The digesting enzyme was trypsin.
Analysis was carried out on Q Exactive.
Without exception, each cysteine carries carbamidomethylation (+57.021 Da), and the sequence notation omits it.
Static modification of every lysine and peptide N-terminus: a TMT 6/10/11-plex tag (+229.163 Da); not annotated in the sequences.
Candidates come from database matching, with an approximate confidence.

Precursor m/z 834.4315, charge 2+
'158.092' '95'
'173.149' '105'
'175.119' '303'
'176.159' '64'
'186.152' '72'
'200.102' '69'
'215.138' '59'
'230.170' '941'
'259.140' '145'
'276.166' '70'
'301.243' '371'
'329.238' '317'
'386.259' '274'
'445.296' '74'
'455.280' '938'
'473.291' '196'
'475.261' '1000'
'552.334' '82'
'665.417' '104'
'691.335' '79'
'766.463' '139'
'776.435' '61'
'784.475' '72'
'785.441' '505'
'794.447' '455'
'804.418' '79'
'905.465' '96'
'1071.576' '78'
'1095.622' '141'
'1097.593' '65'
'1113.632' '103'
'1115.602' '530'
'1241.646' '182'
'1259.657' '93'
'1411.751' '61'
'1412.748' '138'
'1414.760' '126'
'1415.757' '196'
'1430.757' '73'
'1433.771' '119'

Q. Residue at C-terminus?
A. Arginine [R].

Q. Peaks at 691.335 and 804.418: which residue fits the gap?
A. The gap amounts to 113.083; the matching residue is leucine or isoleucine (L/I) at residue mass 113.084.

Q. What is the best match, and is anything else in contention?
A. VGS(+79.97)PLTLTDAQTR (confidence 99%)

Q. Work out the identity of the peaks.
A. {"175.119": "y1 +R", "276.166": "y2 +T", "475.261": "y4 +AQ", "691.335": "y6 +TD", "804.418": "y7 +L", "905.465": "y8 +T", "1115.602": "y10 +PL", "329.238": "b1 +V", "386.259": "b2 +G", "158.092": "y1-NH3", "259.140": "y2-NH3", "1097.593": "y10-H2O", "1241.646": "y12-H3PO4", "455.280": "b3-H3PO4", "552.334": "b4-H3PO4", "665.417": "b5-H3PO4", "766.463": "b6-H3PO4", "1095.622": "b9-H3PO4", "301.243": "a1", "785.441": "parent-H3PO4(2+)", "200.102": "int AQ", "215.138": "int LT", "230.170": "whole tag"}